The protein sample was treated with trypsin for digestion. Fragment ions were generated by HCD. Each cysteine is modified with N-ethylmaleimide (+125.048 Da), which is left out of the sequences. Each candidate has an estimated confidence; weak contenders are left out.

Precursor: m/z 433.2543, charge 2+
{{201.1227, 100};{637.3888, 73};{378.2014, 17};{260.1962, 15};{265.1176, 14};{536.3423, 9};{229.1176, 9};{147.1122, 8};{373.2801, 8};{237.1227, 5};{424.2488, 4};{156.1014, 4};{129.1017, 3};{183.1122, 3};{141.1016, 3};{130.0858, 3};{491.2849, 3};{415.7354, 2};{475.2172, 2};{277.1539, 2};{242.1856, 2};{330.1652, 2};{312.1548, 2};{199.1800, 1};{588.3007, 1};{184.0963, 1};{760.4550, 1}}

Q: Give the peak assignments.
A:
129.1017: y1-H2O
130.0858: y1-NH3
147.1122: y1
201.1227: a2
229.1176: b2
237.1227: internal-TY-CO
242.1856: y2-H2O
260.1962: y2
265.1176: internal-TY
277.1539: internal-YI
312.1548: b3-H2O
330.1652: b3
373.2801: y3
378.2014: internal-ITY
424.2488: parent-H2O++
475.2172: b4-H2O
491.2849: internal-ITYI
536.3423: y4
588.3007: b5-H2O
637.3888: y5

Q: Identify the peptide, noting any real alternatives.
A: DITYIIK
Confidence in the match: secure, 99%
Lower-ranked matches: none in contention

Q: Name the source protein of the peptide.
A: homocitrate synthase (AAT19DRAFT_14856, A0A2T0A909, Rhodotorula toruloides), residues 172 to 178 (other genes whose proteins hold it: 3).

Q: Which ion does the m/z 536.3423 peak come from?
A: Ion y4 is the peak at m/z 536.3423: the last 4 residues (YIIK), charge 1+.